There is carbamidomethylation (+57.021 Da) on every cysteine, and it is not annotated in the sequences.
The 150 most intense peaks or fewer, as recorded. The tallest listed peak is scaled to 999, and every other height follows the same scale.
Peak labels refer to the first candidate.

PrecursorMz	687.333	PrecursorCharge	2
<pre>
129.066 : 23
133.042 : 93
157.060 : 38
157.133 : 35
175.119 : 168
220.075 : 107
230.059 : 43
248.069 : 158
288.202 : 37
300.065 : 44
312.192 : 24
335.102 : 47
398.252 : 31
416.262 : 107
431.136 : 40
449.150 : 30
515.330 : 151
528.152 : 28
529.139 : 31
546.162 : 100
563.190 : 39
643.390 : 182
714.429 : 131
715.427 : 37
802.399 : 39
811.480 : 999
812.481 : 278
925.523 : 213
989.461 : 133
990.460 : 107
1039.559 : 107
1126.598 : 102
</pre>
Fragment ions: y1 +R = 175.12, y2 +L = 288.20, y3 +Q = 416.26, y4 +V = 515.33, y5 +Q = 643.39, y6 +A = 714.43, y7 +P = 811.48, y8 +N = 925.52, y9 +N = 1039.56, y10 +S = 1126.60, b2 +CS = 248.07, b3 +S = 335.10, b4 +N = 449.15, b5 +N = 563.19, y3-H2O = 398.25, b2-H2O = 230.06, b4-H2O = 431.14, b5-NH3 = 546.16, a1 = 133.04, a2 = 220.08, y6 M+1 = 715.43, y7 M+1 = 812.48
Candidate peptides:
1) CSSNNPAQVQLR [99%]
Formula: C54H92N20O20S
Share of listed intensity explained: 86%
Backbone bonds with an ion: 10 of 11
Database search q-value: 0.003
Organism: Canis lupus
Specificity: one end was not made by the enzyme
Residues the ladder does not order: C1-S2

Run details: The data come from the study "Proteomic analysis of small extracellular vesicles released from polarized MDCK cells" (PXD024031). The sample was taken from Canis lupus familiaris. Serum-free media cleared by stepwise centrifugation and 0.22 µm filtration; sEVs pelleted by ultracentrifugation (P100); TCA precipitation; DTT/iodoacetic acid; trypsin; SCX and C18 tip cleanup; EASY-nLC 1200 with Q Exactive Plus, data-dependent MS/MS. Experimental condition: strain: MDCK; material: small extracellular vesicles (100,000 g pellet) from conditioned medium; medium: culture medium without fetal bovine serum. Cleavage enzyme: trypsin.